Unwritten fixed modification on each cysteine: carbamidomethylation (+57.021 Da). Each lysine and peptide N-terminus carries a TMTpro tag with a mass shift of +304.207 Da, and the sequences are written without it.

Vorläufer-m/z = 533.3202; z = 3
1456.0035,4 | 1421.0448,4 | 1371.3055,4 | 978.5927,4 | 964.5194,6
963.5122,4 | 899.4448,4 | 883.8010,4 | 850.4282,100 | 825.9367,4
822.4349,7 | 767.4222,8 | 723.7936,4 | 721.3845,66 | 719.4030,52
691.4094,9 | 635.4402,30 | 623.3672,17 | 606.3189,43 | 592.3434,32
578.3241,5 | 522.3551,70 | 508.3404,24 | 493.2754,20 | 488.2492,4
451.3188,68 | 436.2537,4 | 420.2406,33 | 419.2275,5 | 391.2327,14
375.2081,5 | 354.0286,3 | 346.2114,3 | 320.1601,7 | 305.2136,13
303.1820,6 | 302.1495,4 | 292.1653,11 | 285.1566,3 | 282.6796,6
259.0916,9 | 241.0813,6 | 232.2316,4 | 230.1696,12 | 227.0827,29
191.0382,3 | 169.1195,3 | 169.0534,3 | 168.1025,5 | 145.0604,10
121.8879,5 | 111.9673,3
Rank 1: MGVEEILAK
Match confidence: very strong
Calculated mass: 1596.9406 Da; Precursor mass error: -1.1 ppm; Share of listed intensity explained: 53%; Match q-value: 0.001; Observed mass: 1596.939 Da
Explained peaks: y1 (451.3188), y2 (522.3551), y3 (635.4402), b1 (436.2537), b2 (493.2754), b3 (592.3434), b4 (721.3845), b5 (850.4282), b6 (963.5122), a5 (822.4349), int(EE-H2O) (241.0813), int(EE) (259.0916), intact tag (305.2136)

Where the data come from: enzyme=trypsin. Acquired on Orbitrap Exploris 480. Where isotope peaks gave a fragment's charge, it was converted to its singly charged m/z.